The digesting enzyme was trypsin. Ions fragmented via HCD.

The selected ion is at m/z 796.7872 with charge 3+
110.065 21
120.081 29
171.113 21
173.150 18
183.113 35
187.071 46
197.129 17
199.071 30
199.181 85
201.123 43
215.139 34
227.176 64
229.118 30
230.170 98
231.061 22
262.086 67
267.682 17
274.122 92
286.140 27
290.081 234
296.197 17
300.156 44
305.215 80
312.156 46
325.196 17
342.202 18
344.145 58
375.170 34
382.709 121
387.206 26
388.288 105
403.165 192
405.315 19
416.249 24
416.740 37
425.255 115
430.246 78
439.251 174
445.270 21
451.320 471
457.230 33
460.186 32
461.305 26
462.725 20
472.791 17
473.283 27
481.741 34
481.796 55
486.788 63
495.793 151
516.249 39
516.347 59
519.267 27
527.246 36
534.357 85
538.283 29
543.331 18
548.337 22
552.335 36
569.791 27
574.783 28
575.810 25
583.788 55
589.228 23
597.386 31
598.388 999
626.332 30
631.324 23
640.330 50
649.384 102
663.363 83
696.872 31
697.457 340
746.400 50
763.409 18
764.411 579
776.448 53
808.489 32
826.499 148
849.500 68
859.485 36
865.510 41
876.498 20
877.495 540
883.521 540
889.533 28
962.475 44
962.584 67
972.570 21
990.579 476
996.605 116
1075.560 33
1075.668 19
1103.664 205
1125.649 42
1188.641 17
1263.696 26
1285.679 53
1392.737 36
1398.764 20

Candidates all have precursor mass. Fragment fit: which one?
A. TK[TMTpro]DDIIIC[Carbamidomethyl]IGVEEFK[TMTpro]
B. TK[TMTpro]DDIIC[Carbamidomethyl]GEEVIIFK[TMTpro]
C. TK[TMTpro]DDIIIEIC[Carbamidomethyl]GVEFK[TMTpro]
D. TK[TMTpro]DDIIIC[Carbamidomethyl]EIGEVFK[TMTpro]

Answer: D
b and y ions that find a matching peak: 18 for A, 14 for B, 18 for C and 24 for D.

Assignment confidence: very high
Peak assignments:
* 120.081 = imm F
* 171.113 = internal IG
* 187.071 = internal GE
* 199.181 = internal II-CO
* 201.123 = internal DI-CO
* 227.176 = internal II
* 229.118 = internal DI
* 231.061 = internal DD
* 262.086 = internal C[Carbamidomethyl]E-CO
* 267.682 = b2²⁺
* 274.122 = internal IC[Carbamidomethyl]
* 286.140 = internal GEV
* 290.081 = internal C[Carbamidomethyl]E
* 300.156 = internal EIG
* 305.215 = tag ion
* 325.196 = b3²⁺
* 342.202 = internal DII
* 344.145 = internal DDI
* 382.709 = b4²⁺
* 387.206 = internal IIC[Carbamidomethyl]
* 403.165 = internal IC[Carbamidomethyl]E
* 430.246 = b5-H2O²⁺
* 439.251 = b5²⁺
* 451.320 = y1
* 457.230 = internal DDII
* 460.186 = internal C[Carbamidomethyl]EIG
* 486.788 = b6-H2O²⁺
* 495.793 = b6²⁺
* 516.249 = internal IIC[Carbamidomethyl]E
* 516.347 = b2-H2O
* 534.357 = b2
* 543.331 = b7-H2O²⁺
* 548.337 = internal K[TMTpro]D
* 552.335 = b7²⁺
* 598.388 = y2
* 649.384 = b3
* 663.363 = internal K[TMTpro]DD
* 696.872 = b9²⁺
* 697.457 = y3
* 746.400 = b4-H2O
* 764.411 = b4
* 776.448 = internal K[TMTpro]DDI
* 808.489 = y4-H2O
* 826.499 = y4
* 849.500 = a5
* 859.485 = b5-H2O
* 865.510 = y5-H2O
* 877.495 = b5
* 883.521 = y5
* 962.584 = a6
* 972.570 = b6-H2O
* 990.579 = b6
* 996.605 = y6
* 1075.668 = a7
* 1103.664 = b7
* 1125.649 = y7
* 1263.696 = b8
* 1285.679 = y8
* 1392.737 = b9
* 1398.764 = y9